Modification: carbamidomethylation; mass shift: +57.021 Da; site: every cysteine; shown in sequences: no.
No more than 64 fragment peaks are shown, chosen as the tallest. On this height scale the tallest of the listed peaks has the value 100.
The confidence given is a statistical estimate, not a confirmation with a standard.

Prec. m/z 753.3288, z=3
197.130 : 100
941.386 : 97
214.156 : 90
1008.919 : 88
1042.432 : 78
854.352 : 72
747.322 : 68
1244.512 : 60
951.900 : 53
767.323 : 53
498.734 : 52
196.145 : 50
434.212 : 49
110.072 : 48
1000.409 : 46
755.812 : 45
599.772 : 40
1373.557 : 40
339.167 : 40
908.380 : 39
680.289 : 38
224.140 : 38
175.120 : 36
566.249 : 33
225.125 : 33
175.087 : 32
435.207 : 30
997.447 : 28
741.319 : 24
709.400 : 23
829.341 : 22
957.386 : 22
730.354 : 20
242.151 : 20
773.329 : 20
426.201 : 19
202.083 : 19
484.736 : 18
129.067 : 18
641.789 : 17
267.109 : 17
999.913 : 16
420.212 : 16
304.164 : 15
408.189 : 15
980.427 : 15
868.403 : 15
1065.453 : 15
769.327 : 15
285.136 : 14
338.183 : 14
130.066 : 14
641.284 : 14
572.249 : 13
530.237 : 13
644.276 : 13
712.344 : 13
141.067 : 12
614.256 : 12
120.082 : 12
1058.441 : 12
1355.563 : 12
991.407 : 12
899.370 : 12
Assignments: y8 at 941.386, a2 at 214.156, y17++ at 1008.919, y9 at 1042.432, y7 at 854.352, parent-H2O+++ at 747.322, y10 at 1244.512, y16++ at 951.900, y6 at 767.323, b9-H2O++ at 498.734, b8-H2O++ at 434.212, H immonium at 110.072, y17-NH3++ at 1000.409, y12++ at 755.812, b10-H2O++ at 599.772, y11 at 1373.557, b3-NH3 at 339.167, y15++ at 908.380, y5 at 680.289, b2-H2O at 224.140, y1 at 175.120, y4 at 566.249, b2-NH3 at 225.125, y3 at 435.207, b9-NH3 at 997.447, y13++ at 829.341, b7-H2O at 730.354, b2 at 242.151, b4-NH3 at 426.201, internal NS at 202.083, internal HE at 267.109, y17-H2O++ at 999.913, y2 at 304.164, b8-NH3 at 868.403, y18++ at 1065.453, internal FH at 285.136, b3-H2O at 338.183, F immonium at 120.082, y15-H2O++ at 899.370
Best candidate: QLNSGTFHEW(ox)TSSSNMMER
Posterior probability: 0.99
Alternative assignments: none close
PTMs: oxidation on W10
Chemical formula: C93H140N28O34S2
Precursor mass error: +5.2 ppm
Cleavages seen: 17 of 18
Residues whose order the peaks leave open: G5-T6

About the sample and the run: The sample was taken from Homo sapiens. Cleaved with trypsin. Fragmentation = HCD.